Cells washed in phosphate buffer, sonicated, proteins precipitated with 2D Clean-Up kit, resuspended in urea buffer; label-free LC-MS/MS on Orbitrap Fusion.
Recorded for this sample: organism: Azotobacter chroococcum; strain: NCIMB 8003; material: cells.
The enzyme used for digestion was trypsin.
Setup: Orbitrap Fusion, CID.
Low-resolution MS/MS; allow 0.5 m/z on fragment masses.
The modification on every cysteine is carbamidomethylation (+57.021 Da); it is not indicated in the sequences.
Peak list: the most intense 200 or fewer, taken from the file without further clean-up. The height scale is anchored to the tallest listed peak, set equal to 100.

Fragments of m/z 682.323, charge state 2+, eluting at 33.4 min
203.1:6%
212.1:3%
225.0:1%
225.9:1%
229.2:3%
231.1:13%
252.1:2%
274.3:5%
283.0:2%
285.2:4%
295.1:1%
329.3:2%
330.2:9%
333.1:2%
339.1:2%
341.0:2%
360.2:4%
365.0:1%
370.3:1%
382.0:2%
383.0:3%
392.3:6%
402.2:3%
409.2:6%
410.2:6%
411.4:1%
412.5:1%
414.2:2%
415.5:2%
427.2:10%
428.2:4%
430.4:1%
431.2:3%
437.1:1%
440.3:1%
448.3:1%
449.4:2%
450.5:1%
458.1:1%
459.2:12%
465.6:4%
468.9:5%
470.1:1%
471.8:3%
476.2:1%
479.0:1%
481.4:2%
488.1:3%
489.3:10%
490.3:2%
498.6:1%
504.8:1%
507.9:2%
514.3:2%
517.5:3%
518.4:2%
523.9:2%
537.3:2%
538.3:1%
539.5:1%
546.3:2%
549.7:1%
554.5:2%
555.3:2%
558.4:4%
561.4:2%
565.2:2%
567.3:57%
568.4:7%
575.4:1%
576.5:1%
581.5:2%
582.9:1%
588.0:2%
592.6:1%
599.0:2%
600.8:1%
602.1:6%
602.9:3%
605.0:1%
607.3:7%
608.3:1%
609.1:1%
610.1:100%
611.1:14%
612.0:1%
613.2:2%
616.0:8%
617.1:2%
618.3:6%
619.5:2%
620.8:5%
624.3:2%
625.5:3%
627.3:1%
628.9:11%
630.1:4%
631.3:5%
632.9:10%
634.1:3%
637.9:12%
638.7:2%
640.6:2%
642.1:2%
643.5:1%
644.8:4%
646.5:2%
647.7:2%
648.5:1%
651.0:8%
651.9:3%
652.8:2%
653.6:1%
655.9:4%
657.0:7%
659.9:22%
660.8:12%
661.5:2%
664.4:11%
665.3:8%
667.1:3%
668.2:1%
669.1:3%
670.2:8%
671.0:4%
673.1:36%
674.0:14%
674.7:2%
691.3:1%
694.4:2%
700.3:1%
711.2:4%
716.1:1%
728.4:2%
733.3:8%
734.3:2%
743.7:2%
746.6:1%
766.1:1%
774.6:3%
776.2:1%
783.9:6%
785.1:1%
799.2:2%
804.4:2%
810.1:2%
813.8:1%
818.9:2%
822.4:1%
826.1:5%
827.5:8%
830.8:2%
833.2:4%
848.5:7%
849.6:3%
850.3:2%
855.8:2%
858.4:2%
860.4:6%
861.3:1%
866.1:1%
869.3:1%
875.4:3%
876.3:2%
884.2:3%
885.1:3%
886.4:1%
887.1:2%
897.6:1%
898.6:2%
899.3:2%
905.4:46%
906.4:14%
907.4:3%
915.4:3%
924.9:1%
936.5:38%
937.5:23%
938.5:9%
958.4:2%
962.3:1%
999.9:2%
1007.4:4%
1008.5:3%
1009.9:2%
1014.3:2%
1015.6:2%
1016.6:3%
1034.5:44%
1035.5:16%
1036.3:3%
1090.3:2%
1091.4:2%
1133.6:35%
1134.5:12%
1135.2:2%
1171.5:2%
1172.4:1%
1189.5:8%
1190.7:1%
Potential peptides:
1. VMVEGDDESQVR | 0.99
Modified residues: none; Matched intensity: 36%; Bonds covered: 11 of 11; Order taken from the database: none
Ions assigned: 274.3: y2, 402.2: y3, 489.3: y4, 618.3: y5, 733.3: y6, 848.5: y7, 905.4: y8, 1034.5: y9, 1133.6: y10, 567.3: y10^2, 632.9: y11^2, 231.1: b2, 330.2: b3, 459.2: b4, 631.3: b6, 875.4: b8, 1189.5: b11, 203.1: a2, 431.2: a4, 673.1: precursor-H2O^2, 490.3: y4 13C, 734.3: y6 13C, 849.6: y7 13C, 876.3: b8 13C, 906.4: y8 13C, 1035.5: y9 13C, 1134.5: y10 13C